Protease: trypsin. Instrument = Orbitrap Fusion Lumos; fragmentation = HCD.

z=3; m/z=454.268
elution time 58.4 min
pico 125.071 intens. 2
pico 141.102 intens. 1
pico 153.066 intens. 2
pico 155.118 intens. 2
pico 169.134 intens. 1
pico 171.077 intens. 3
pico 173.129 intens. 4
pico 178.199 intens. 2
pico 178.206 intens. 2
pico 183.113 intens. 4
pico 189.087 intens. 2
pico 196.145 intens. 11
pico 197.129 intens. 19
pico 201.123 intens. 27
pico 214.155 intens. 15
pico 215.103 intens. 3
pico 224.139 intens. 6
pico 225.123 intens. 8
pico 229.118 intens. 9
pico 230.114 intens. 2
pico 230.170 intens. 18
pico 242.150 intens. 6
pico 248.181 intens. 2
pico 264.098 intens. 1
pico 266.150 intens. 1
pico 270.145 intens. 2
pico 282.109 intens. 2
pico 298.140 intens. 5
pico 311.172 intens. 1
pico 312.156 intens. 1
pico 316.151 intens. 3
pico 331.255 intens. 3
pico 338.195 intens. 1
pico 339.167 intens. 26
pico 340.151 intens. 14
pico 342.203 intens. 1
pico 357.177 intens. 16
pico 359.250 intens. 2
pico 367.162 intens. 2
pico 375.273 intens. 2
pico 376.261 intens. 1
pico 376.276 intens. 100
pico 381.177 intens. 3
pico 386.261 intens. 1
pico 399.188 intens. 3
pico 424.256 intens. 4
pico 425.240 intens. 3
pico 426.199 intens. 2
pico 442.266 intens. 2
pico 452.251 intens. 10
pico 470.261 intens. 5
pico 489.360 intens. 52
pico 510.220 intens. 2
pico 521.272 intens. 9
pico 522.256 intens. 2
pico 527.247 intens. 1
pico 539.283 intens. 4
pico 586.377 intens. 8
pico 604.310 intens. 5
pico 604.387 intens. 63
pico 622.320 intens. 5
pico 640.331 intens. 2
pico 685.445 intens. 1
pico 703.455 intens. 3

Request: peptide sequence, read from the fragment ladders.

Precursor at m/z 454.268 and 3+, hence neutral mass 1359.782 Da.

y series | from C-terminus | start H2O + H+ (19.018):
y1 376.276: +357.258 = K(+229.16)
y2 489.360: +113.084 = L/I
y3 604.387: +115.027 = D
y4 703.455: +99.068 = V
Remaining mass between the last y ion and MH+: 657.33 = a stretch that the mass alone does not identify

Beginning at a proton (1.007), read the b ions from the N-terminus:
b2 242.150: +241.143 = a gap, perhaps L/I + Q
b3 357.177: +115.027 = D
b4 470.261: +113.084 = L/I

Between the cleavages of b 470.261 and y 703.455, by the precursor mass: 188.08 = a gap, perhaps G + M, or S + T

These steps get as far as {241.143}DL{188.08}VDLK[+229.1629], leaving the gaps open. Mass does not tell L from I, so L stands for either.

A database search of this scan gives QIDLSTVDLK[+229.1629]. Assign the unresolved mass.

QI weighs 241.143, for the gap of 241.143.
ST weighs 188.080, for the gap of 188.08.
Calculated mass 1359.781 Da; observed 1359.782 Da.

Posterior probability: 99%
Ion assignments: internal ST-H2O = 171.077; internal LS-CO = 173.129; internal LS-H2O = 183.113; internal ST = 189.087; internal LS = 201.123; a2 = 214.155; internal VD = 215.103; b2-H2O = 224.139; b2-NH3 = 225.123; internal ID = 229.118; tag ion = 230.170; b2 = 242.150; internal DLS-H2O = 298.140; internal DLS = 316.151; b3-H2O = 339.167; b3-NH3 = 340.151; internal IDL = 342.203; b3 = 357.177; y1-NH3 = 359.250; y1 = 376.276; a4 = 442.266; b4-H2O = 452.251; b4 = 470.261; y2 = 489.360; b5-H2O = 539.283; y3-H2O = 586.377; y3 = 604.387; b6-H2O = 640.331; y4-H2O = 685.445; y4 = 703.455